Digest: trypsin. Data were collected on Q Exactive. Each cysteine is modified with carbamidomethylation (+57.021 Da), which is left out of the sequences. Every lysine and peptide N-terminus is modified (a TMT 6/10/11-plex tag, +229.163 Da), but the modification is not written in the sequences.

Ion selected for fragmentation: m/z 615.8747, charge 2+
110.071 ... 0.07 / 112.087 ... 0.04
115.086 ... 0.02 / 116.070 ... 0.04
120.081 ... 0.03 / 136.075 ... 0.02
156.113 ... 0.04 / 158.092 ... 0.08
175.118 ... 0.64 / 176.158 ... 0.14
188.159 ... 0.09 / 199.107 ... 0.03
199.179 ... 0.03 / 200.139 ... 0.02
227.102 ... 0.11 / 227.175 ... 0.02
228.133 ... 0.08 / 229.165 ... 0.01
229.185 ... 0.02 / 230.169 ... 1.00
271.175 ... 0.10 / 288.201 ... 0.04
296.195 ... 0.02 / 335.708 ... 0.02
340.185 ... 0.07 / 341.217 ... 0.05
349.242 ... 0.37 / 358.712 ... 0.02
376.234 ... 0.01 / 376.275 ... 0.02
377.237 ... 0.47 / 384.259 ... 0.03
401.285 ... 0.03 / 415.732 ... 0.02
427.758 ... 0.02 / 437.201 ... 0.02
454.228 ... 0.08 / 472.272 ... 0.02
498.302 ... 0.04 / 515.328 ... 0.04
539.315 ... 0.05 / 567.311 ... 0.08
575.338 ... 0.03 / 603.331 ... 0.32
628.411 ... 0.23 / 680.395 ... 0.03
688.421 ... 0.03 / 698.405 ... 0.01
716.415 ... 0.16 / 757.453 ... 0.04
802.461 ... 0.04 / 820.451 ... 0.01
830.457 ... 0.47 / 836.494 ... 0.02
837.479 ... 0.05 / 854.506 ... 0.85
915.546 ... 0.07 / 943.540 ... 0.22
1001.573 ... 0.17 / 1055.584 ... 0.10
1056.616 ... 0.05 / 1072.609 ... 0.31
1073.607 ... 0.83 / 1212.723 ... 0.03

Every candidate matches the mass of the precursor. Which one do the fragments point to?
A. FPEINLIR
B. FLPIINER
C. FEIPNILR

It is A, FPEINLIR. In terms of matched b and y ions, the counts are 14 for A, 5 for B and 11 for C.

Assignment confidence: 99%
Peak labels: 230.17 intact tag; 854.51 y(7); 175.12 y(1); 377.24 b(1); 830.46 b(5); 349.24 a(1); 603.33 b(3); 628.41 y(5); 943.54 b(6); 716.42 b(4); 227.10 internal PE; 271.18 y(2)-NH3; 158.09 y(1)-NH3; 454.23 internal PEIN; 567.31 internal PEINL; 228.13 internal IN; 915.55 a(6); 340.19 internal PEI; 837.48 y(7)-NH3; 341.22 internal INL; 1056.62 b(7); 498.30 y(4)-NH3; 288.20 y(2); 802.46 a(5); 112.09 Imm-R-NH3; 515.33 y(4); 757.45 y(6); 384.26 y(3)-NH3; 575.34 a(3); 401.29 y(3); 199.18 internal LI-CO; 120.08 Imm-F; 199.11 internal PE-CO; 680.40 internal PEINLI; 688.42 a(4); 427.76 y(7)++; 227.18 internal LI; 200.14 internal IN-CO; 836.49 y(7)-H2O; 698.41 b(4)-H2O